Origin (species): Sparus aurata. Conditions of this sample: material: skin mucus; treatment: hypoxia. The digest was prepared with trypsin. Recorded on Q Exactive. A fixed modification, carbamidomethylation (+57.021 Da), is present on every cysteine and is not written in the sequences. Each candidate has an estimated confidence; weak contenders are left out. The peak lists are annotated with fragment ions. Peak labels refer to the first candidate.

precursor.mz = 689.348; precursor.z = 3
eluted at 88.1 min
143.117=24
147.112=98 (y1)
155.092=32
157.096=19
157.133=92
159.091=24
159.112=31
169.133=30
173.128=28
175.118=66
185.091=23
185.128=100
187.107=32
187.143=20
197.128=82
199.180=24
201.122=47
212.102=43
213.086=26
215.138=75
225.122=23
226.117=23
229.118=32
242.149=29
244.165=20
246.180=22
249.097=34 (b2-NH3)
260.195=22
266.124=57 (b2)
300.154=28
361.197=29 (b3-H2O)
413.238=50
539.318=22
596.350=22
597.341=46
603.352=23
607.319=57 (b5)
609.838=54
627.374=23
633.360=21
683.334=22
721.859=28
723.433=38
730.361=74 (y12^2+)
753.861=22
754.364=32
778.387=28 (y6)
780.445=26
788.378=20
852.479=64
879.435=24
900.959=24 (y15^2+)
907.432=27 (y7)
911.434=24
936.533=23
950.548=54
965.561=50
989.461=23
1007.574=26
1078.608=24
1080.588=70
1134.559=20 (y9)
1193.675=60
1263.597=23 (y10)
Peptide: HQLIDPVENLEDRVCTK - 0.90
Mods: only the fixed ones
Molecular formula: C87H144N26O30S
Share of listed intensity explained: 20%
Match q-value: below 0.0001
Precursor neutral mass: 2065.022 Da